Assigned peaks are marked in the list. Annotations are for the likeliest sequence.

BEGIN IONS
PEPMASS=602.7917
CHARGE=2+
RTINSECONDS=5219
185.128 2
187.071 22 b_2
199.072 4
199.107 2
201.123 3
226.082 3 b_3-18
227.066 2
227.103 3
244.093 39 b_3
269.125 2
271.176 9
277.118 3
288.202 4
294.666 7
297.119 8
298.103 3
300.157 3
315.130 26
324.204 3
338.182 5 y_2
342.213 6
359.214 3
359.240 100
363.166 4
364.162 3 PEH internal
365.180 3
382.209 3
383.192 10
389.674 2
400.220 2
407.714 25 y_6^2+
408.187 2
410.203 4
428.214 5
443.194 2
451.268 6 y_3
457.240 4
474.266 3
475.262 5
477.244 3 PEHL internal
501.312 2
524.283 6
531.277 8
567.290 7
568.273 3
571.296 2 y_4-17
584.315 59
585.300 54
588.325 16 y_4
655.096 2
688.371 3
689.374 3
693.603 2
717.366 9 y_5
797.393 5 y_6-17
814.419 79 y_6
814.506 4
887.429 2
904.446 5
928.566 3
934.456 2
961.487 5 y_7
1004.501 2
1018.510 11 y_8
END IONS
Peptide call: DAGFPEHLYR
Confidence: secure
PTMs: none; Theoretical neutral mass: 1203.5673 Da; Precursor mass error: +1.3 ppm; Matched intensity: 36%; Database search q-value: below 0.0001; Protein: Aldehyde dehydrogenase family protein (CT1573, Q8KC53); Protein's organism: Chlorobaculum tepidum; Observed mass: 1203.569 Da

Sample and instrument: The sample comes from Chlorobaculum tepidum TLS. Conditions of this sample: material: whole cell lysate; time: 40 hours post incubation. Proteolysis was carried out with trypsin. The spectra were recorded with HCD fragmentation.